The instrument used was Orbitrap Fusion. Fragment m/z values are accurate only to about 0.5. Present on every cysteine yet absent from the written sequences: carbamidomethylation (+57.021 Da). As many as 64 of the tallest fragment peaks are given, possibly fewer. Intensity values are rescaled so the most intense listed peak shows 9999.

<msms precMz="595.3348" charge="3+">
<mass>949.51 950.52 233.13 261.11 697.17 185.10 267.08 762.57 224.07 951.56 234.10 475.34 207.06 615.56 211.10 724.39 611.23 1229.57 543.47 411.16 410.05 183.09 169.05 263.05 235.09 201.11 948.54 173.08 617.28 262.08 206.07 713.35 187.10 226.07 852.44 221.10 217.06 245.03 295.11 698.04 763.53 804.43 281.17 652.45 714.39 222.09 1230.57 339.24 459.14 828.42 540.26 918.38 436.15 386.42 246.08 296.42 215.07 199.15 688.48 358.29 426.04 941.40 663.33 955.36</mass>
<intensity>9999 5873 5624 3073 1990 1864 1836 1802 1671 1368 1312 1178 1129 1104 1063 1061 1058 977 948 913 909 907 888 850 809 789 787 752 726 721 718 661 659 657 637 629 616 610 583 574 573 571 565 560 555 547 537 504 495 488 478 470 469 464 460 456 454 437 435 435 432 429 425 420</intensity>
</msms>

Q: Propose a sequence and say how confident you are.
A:
* FLMYGSK[Label:13C(6)15N(2)]PQIAEIIR[Label:13C(6)15N(4)] [confident]

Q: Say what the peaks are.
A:
m/z 185.10: y_1 +R[Label:13C(6)15N(4)]
m/z 411.16: y_3 +II
m/z 206.07: y_3(2+)
m/z 540.26: y_4 +E
m/z 611.23: y_5 +A
m/z 724.39: y_6 +I
m/z 852.44: y_7 +Q
m/z 949.51: y_8 +P
m/z 475.34: y_8(2+)
m/z 543.47: y_9(2+) +K[Label:13C(6)15N(2)]
m/z 1229.57: y_11 +GS
m/z 615.56: y_11(2+)
m/z 697.17: y_12(2+) +Y
m/z 762.57: y_13(2+) +M
m/z 261.11: b_2 +FL
m/z 281.17: y_2-17
m/z 233.13: a_2
m/z 950.52: y_8 iso1
m/z 1230.57: y_11 iso1

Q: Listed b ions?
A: b2.